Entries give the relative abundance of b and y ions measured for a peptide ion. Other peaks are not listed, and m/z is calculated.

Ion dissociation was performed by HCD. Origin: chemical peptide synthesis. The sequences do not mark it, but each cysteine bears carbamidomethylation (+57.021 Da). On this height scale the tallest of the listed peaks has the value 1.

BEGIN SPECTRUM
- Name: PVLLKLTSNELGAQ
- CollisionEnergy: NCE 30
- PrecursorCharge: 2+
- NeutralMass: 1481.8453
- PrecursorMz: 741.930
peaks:
147.076(1.000) [y1+]
197.128(0.344) [b2+]
218.114(0.262) [y2+]
275.135(0.214) [y3+]
310.213(0.313) [b3+]
383.265(0.018) [b7++]
388.219(0.150) [y4+]
423.297(0.131) [b4+]
517.262(0.011) [y5+]
548.324(0.125) [b10++]
551.392(0.082) [b5+]
604.866(0.048) [b11++]
631.305(0.018) [y6+]
633.377(0.106) [b12++]
664.476(0.114) [b6+]
668.895(0.045) [b13++]
718.337(0.035) [y7+]
765.523(0.074) [b7+]
819.384(0.016) [y8+]
852.555(0.017) [b8+]
932.468(0.023) [y9+]
966.598(0.029) [b9+]
1060.563(0.076) [y10+]
1095.641(0.145) [b10+]
1173.647(0.080) [y11+]
1208.725(0.132) [b11+]
1265.746(0.070) [b12+]
1286.731(0.106) [y12+]
1336.783(0.119) [b13+]
1385.800(0.015) [y13+]
END SPECTRUM

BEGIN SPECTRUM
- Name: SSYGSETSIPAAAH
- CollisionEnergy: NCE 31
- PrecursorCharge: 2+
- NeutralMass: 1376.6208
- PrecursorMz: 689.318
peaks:
156.077(0.186) [y1+]
175.071(0.052) [b2+]
227.114(0.109) [y2+]
298.151(0.079) [y3+]
338.135(0.025) [b3+]
369.188(0.027) [y4+]
384.206(0.003) [y8++]
395.156(0.060) [b4+]
466.241(1.000) [y5+]
482.188(0.017) [b5+]
492.243(0.002) [y10++]
579.325(0.102) [y6+]
602.286(0.029) [y12++]
611.231(0.016) [b6+]
645.802(0.003) [y13++]
666.357(0.149) [y7+]
712.278(0.012) [b7+]
767.405(0.214) [y8+]
799.310(0.006) [b8+]
896.447(0.078) [y9+]
912.395(0.003) [b9+]
983.479(0.079) [y10+]
1040.501(0.160) [y11+]
1203.564(0.016) [y12+]
END SPECTRUM

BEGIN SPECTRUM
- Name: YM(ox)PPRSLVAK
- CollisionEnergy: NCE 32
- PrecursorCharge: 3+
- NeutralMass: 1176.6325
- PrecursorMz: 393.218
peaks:
147.113(0.473) [y1+]
159.113(0.006) [y3++]
218.150(0.350) [y2+]
311.106(0.119) [b2+]
317.218(0.036) [y3+]
337.221(0.010) [y6++]
385.748(0.159) [y7++]
430.302(0.009) [y4+]
431.218(0.008) [b7++]
434.274(1.000) [y8++]
507.792(0.083) [y9++]
517.334(0.020) [y5+]
673.436(0.021) [y6+]
770.488(0.387) [y7+]
861.429(0.010) [b7+]
867.541(0.014) [y8+]
END SPECTRUM

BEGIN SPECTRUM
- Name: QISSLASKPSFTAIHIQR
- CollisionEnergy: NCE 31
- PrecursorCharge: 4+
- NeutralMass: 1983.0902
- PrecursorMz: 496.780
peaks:
175.119(0.142) [y1+]
242.150(0.077) [b2+]
277.164(0.292) [y4++]
303.178(0.163) [y2+]
333.706(0.092) [y5++]
369.224(0.063) [y6++]
390.552(0.199) [y10+++]
416.214(0.017) [b4+]
416.262(0.389) [y3+]
419.748(0.086) [y7++]
433.251(0.021) [y11+++]
462.261(0.044) [y12+++]
485.940(0.234) [y13+++]
493.283(0.233) [y8++]
523.635(0.199) [y14+++]
536.799(0.208) [y9++]
552.646(0.085) [y15+++]
553.320(0.718) [y4+]
581.656(0.238) [y16+++]
585.325(1.000) [y10++]
649.372(0.122) [y11++]
666.405(0.273) [y5+]
692.888(0.106) [y12++]
728.407(0.145) [y13++]
737.442(0.210) [y6+]
784.949(0.057) [y14++]
838.489(0.207) [y7+]
985.558(0.085) [y8+]
1072.590(0.094) [y9+]
1169.643(0.175) [y10+]
END SPECTRUM

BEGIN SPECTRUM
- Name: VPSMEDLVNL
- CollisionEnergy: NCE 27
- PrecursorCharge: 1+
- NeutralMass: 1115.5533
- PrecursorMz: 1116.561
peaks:
197.128(0.027) [b2+]
246.145(0.023) [y2+]
415.201(0.035) [b4+]
544.244(0.165) [b5+]
659.271(0.283) [b6+]
772.355(1.000) [b7+]
833.407(0.024) [y7+]
871.423(0.913) [b8+]
985.466(0.311) [b9+]
1017.492(0.096) [y9+]
END SPECTRUM

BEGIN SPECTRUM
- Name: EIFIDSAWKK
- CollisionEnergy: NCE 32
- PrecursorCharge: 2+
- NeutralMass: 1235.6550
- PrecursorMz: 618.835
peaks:
147.113(0.177) [y1+]
243.134(0.598) [b2+]
275.208(0.187) [y2+]
390.202(0.208) [b3+]
424.237(0.098) [y7++]
461.287(0.114) [y3+]
497.771(0.578) [y8++]
532.324(0.089) [y4+]
554.313(0.083) [y9++]
619.356(0.789) [y5+]
734.383(1.000) [y6+]
847.467(0.567) [y7+]
994.536(0.878) [y8+]
END SPECTRUM

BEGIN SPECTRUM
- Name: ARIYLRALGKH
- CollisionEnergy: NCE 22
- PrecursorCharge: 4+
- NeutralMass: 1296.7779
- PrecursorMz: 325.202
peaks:
156.077(0.635) [y1+]
171.100(0.021) [y3++]
228.146(0.419) [b2+]
258.498(0.047) [b6+++]
265.505(0.032) [y7+++]
282.177(0.027) [b7+++]
284.172(0.014) [y2+]
319.859(0.079) [y8+++]
341.193(0.071) [y3+]
341.230(0.395) [b3+]
357.554(0.043) [y9+++]
387.243(0.164) [b6++]
397.753(1.000) [y7++]
409.588(0.186) [y10+++]
422.761(0.290) [b7++]
454.277(0.023) [y4+]
479.285(0.423) [y8++]
504.293(0.133) [b4+]
507.814(0.070) [b9++]
535.827(0.023) [y9++]
617.377(0.014) [b5+]
END SPECTRUM

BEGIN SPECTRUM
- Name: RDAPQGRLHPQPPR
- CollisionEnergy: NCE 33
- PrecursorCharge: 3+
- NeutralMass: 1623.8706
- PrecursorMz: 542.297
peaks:
175.119(0.475) [y1+]
272.135(0.320) [b2+]
272.172(0.109) [y2+]
297.672(0.115) [y5++]
369.224(0.255) [y3+]
391.207(0.369) [b7++]
447.749(0.082) [b8++]
516.278(0.427) [b9++]
594.336(0.554) [y5+]
628.834(1.000) [b11++]
641.860(0.250) [y11++]
677.379(0.975) [y12++]
725.887(0.238) [b13++]
731.395(0.166) [y6+]
734.892(0.495) [y13++]
844.479(0.115) [y7+]
END SPECTRUM

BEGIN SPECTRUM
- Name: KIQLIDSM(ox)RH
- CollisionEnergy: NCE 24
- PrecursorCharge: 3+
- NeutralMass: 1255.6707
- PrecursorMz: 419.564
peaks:
156.077(0.383) [y1+]
185.626(0.011) [b3++]
230.110(0.037) [y3++]
242.186(0.095) [b2+]
273.626(1.000) [y4++]
298.710(0.034) [b5++]
312.178(0.086) [y2+]
331.140(0.304) [y5++]
370.245(0.231) [b3+]
387.682(0.160) [y6++]
444.224(0.224) [y7++]
459.213(0.093) [y3+]
483.329(0.881) [b4+]
508.253(0.551) [y8++]
546.245(0.380) [y4+]
551.308(0.235) [b9++]
564.795(0.667) [y9++]
596.413(0.125) [b5+]
661.272(0.851) [y5+]
711.440(0.339) [b6+]
774.356(0.214) [y6+]
887.440(0.154) [y7+]
END SPECTRUM